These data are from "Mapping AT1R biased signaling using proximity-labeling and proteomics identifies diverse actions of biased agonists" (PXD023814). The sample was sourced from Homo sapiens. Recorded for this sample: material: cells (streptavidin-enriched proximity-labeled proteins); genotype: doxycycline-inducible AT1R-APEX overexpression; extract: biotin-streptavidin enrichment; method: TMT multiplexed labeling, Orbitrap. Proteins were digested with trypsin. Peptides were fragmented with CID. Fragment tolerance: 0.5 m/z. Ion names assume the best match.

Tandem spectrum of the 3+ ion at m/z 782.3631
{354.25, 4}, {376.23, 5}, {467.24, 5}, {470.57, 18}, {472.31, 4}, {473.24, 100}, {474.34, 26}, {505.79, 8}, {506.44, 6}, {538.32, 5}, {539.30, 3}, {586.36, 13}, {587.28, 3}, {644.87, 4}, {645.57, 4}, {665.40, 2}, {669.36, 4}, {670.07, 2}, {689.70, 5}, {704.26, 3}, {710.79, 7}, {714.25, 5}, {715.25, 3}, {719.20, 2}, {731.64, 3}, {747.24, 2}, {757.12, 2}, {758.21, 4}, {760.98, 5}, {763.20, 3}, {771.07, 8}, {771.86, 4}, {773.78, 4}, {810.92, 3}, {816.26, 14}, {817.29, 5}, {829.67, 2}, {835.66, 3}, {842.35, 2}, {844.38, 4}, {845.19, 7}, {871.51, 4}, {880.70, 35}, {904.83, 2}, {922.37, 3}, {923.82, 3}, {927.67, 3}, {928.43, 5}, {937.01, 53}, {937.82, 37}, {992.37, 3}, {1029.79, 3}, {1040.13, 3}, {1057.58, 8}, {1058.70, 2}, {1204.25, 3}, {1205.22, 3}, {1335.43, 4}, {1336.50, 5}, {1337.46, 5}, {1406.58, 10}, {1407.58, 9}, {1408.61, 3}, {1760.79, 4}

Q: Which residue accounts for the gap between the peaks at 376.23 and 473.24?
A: The match is proline (P): gap 97.01, residue mass 97.05.

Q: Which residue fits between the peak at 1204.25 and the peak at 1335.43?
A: The spacing comes out at 131.18. That corresponds to methionine (M), residue mass 131.04.

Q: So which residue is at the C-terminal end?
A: It is lysine (K).

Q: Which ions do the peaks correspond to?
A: y(1) +K(tmt) = 376.23; y(2) +P = 473.24; y(3) +I = 586.36; y(7) = 842.35; y(8) 2+ +P = 470.57; y(9) 2+ +A = 505.79; y(11) 2+ +FM = 644.87; b(7) = 763.20; b(10) +YMF = 1204.25; b(11) +M = 1335.43; b(12) +A = 1406.58; b(15) 2+ +PGA = 816.26; b(17) 2+ +GA = 880.70; b(18) 2+ +I = 937.01; y(2) isotope = 474.34; y(3) isotope = 587.28; b(12) isotope = 1407.58

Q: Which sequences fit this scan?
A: DNDSESDYMFMAPGAGAIPK(tmt)
Conf.: 99%

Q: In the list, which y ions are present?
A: y1, y2, y3, y7, y8, y9 and y11.